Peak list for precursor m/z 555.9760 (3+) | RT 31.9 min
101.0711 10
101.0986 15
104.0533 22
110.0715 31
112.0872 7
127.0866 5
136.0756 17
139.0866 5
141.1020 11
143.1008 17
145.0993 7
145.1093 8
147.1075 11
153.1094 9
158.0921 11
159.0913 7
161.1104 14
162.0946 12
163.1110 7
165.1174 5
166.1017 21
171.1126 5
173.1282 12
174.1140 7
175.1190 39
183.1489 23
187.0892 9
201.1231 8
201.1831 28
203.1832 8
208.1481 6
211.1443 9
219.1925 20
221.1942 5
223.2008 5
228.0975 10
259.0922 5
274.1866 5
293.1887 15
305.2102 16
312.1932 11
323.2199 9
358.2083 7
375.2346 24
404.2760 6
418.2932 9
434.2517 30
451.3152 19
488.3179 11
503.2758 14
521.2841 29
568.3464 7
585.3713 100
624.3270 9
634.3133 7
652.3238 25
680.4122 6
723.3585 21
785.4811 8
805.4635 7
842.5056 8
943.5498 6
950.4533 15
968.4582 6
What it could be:
1) [+304.2054]-ESMATGSIPITVR, almost certain
Formula: C64[13C]7H124N19[15N]O23S; Calculated mass: 1664.9074 Da; Mass error: -0.7 ppm; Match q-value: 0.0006; Neutral mass: 1664.906 Da; Order not shown by the fragments: none
Peaks accounted for:
104.0533: Imm-M
112.0872: Imm-R-NH3
158.0921: y1-NH3
173.1282: int. SI-CO
175.1190: y1
183.1489: int. IP-CO
201.1231: int. SI
211.1443: int. IP
274.1866: y2
293.1887: y5(2+)
305.2102: tag ion
358.2083: y3-NH3
375.2346: y3
434.2517: b1
488.3179: y4
503.2758: b2-H2O
521.2841: b2
568.3464: y5-NH3
585.3713: y5
624.3270: a3
634.3133: b3-H2O
652.3238: b3
723.3585: b4
785.4811: y7
842.5056: y8
943.5498: y9
950.4533: b7-H2O
968.4582: b7

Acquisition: Digest: trypsin. The measurements were made on Q Exactive.